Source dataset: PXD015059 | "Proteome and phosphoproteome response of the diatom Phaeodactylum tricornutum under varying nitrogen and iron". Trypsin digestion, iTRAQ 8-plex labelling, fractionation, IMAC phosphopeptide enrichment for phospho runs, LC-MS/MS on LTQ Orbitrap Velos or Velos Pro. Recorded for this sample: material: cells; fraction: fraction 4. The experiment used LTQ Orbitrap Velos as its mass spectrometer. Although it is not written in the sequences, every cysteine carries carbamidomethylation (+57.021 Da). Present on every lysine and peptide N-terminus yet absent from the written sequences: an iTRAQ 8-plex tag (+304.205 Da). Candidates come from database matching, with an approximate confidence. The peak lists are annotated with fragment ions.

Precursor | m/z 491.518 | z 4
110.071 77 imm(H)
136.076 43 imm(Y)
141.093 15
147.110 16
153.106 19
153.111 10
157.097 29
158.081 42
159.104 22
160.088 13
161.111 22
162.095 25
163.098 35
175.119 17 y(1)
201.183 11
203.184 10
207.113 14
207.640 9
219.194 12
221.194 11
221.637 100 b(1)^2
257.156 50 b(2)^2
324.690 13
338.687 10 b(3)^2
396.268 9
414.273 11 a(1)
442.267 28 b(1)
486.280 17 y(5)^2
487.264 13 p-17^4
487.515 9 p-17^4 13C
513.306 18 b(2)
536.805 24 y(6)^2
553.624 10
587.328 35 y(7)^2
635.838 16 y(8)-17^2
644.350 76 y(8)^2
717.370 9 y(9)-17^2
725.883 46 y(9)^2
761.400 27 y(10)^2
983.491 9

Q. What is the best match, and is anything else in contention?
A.
1. HAYNTTSNKYR (99%)

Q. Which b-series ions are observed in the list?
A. b1, b2 and b3.

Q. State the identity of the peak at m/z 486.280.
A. The m/z 486.280 peak is y(5)^2, meaning the last 5 residues (SNKYR), charge 2+.

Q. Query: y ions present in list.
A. y1, y5, y6, y7, y8, y9 and y10.